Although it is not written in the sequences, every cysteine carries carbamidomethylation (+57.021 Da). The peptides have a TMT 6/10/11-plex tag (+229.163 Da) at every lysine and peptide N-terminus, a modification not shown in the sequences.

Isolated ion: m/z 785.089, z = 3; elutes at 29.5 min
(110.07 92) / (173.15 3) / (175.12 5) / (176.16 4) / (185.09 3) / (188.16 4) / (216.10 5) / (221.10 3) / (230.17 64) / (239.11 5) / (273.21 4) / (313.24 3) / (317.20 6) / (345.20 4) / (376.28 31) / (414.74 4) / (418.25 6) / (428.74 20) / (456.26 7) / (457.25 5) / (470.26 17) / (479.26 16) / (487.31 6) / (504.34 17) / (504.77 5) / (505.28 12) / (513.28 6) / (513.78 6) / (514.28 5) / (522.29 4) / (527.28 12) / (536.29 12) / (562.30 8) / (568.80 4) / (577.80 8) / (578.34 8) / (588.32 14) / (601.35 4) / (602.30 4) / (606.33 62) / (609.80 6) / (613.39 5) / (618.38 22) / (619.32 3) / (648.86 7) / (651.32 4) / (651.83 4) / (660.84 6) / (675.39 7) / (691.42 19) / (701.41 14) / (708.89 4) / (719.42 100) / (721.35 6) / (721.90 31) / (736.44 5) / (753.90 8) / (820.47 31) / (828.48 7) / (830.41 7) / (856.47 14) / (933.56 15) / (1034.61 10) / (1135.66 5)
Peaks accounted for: y1 +K 376.28; y2 +Q 504.34; y3 +N 618.38; y5 +TT 820.47; y6 +L 933.56; y7 +T 1034.61; y8 +T 1135.66; b1 +S 317.20; b2 +T 418.25; b3 +S 505.28; b4 +T 606.33; b5 +L 719.42; b6 +H 856.47; b6^2 428.74; b7^2 +T 479.26; b8^2 +N 536.29; b9^2 +M(+15.99) 609.80; y2-NH3 487.31; y3-NH3 601.35; b4-H2O 588.32; b5-H2O 701.41; b7-H2O^2 470.26; b8-H2O^2 527.28; b10-H2O^2 651.32; a5 691.42; a6 828.48; internal TN 216.10; internal HT-H2O 221.10; internal HT 239.11; imm H 110.07; tag ion 230.17; b10-H2O^2 isotope 651.83
Ranked matches:
  STSTLHTNM(+15.99)TTLTTNQK (prob. 99%)
Elemental formula: C92[13C]8H171N25[15N]2O35S | Calculated mass: 2352.2361 Da | Explained intensity: 77% | Bonds covered: 15 of 16 | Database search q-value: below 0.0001 | Order not fixed by the main ion series: none

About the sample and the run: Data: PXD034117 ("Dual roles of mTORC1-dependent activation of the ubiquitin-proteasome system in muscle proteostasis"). Sampled organism(s): Mus musculus. The sample: material: skeletal muscle. Protease: trypsin. MS used: Q Exactive HF.